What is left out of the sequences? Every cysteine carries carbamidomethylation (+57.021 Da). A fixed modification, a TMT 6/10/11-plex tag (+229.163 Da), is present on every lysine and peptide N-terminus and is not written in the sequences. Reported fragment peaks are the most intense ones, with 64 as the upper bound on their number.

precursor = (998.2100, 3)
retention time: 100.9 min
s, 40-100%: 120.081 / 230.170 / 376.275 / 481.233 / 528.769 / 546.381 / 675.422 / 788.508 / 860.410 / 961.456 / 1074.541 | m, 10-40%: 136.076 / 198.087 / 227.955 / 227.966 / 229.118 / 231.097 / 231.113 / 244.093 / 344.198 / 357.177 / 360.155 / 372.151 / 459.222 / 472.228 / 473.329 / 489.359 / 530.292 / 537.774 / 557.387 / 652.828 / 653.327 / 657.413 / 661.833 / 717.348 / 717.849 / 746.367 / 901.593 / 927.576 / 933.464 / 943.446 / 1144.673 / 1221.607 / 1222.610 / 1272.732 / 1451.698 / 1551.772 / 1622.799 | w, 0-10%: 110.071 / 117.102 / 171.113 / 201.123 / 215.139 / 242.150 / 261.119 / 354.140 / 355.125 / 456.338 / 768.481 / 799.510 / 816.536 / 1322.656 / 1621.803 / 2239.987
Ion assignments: 120.081 [Imm-F], 171.113 [internal-VA], 201.123 [internal-EV-CO], 215.139 [internal-TL], 229.118 [internal-EV], 230.170 [whole tag], 231.097 [internal-TE], 242.150 [internal-QL], 244.093 [internal-QD], 357.177 [internal-DQL], 372.151 [internal-QDQ], 376.275 [y1+], 489.359 [y2+], 530.292 [b2+], 546.381 [y3+], 657.413 [y4-H2O+], 675.422 [y4+], 746.367 [b4+], 788.508 [y5+], 860.410 [b5+], 901.593 [y6+], 933.464 [a6+], 943.446 [b6-H2O+], 961.456 [b6+], 1074.541 [b7+], 1144.673 [y8+], 1221.607 [b8+], 1222.610 [b8+ isotope], 1272.732 [y9+], 1322.656 [b9+], 1451.698 [b10+], 1621.803 [b12+], 1622.799 [b12+ isotope]
Proposed peptides:
1) WNTDNTLFTEVAVQDQLLEGLK [99%]
Modifications: only the fixed ones
Formula: C129[13C]8H216N30[15N]2O42
Calculated monoisotopic mass: 2991.5959 Da
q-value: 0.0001
Source protein: Voltage-dependent anion-selective channel (porin, Q94920)
Species: Drosophila melanogaster
Measured neutral mass: 2991.608 Da
Order taken from the database: W1-N2, T3-D4, V11-A12, D15-Q16

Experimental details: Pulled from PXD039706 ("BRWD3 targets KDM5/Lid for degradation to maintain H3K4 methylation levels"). Sample organism: Drosophila melanogaster. Sample conditions: material: embryos; time: 18-24 h after egg laying; extract: anti-HA immunoprecipitation; mixed conditions: BRWD3-HA IP and Oregon-R control IP, 3 replicates each. Digestion of the proteins employed trypsin. Data were collected with HCD fragmentation on Orbitrap Fusion.